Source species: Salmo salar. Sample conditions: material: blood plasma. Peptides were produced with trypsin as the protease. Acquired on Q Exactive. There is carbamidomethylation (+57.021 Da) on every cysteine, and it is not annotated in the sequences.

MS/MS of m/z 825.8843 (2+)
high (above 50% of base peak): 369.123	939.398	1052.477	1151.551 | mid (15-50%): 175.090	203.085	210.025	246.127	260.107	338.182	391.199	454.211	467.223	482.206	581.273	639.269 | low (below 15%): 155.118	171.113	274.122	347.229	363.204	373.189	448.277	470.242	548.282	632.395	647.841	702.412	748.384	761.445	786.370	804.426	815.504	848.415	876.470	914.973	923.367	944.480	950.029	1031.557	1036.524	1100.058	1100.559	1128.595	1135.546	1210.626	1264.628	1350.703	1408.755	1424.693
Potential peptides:
* EPCIVINWGDEYR (prob. 99%)
PTMs: only the fixed ones; Formula: C73H107N19O23S; Backbone bonds with an ion: 7 of 12; Order taken from the database: E1-C3, N7-W8, G9-D10, Y12-R13
Fragment assignments: 246.127: internal CI-CO | 274.122: internal CI | 338.182: y2 | 369.123: b3-H2O | 373.189: internal CIV | 467.223: y3 | 470.242: internal PCIV | 482.206: b4-H2O | 581.273: b5-H2O | 639.269: y5 | 939.398: y7 | 1052.477: y8 | 1151.551: y9 | 1264.628: y10